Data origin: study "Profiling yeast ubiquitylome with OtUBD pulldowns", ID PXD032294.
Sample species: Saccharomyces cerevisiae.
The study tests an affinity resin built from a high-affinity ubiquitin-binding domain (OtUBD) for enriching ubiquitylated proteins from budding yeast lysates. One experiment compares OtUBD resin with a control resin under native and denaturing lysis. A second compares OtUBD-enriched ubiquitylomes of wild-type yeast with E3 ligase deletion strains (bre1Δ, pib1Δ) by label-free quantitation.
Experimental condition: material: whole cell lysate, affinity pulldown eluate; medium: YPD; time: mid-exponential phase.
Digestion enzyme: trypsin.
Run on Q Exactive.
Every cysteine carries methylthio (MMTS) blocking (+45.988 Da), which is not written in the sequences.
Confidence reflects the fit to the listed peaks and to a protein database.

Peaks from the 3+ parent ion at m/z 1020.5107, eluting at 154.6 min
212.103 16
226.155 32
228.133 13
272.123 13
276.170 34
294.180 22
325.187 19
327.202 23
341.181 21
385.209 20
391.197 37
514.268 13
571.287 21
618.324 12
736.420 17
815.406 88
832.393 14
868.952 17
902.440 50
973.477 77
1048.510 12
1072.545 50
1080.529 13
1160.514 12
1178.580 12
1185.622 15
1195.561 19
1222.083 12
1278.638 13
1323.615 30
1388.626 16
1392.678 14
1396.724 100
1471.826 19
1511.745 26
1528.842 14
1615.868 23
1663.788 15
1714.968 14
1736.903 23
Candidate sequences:
  FKDLNSFLDDQPKDPNLVASPFGGYFK (high, 99%)
PTMs: none
Mass error: +0.9 ppm
Matched intensity: 80%
Cleavages seen: 16 of 26
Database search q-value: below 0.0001
Taxon: Saccharomyces cerevisiae
Observed mass: 3058.510 Da
Residues the ladder does not order: F1-K2, L4-N5, S6-D9, P12-K13, P15-N16, P21-F22, G24-Y25, F26-K27
Ions assigned:
- int. PN, 212.103
- int. PK, 226.155
- int. LN, 228.133
- b2+, 276.170
- y2+, 294.180
- int. PNL, 325.187
- int. NLV, 327.202
- int. PKD, 341.181
- b3+, 391.197
- y4+, 514.268
- y5+, 571.287
- b5+, 618.324
- y7+, 815.406
- b14++, 832.393
- y16++, 868.952
- y8+, 902.440
- y9+, 973.477
- y10+, 1072.545
- b9+, 1080.529
- y11+, 1185.622
- b10+, 1195.561
- b11+, 1323.615
- y25++, 1392.678
- y13+, 1396.724
- y14+, 1511.745
- b14+, 1663.788
- y16+, 1736.903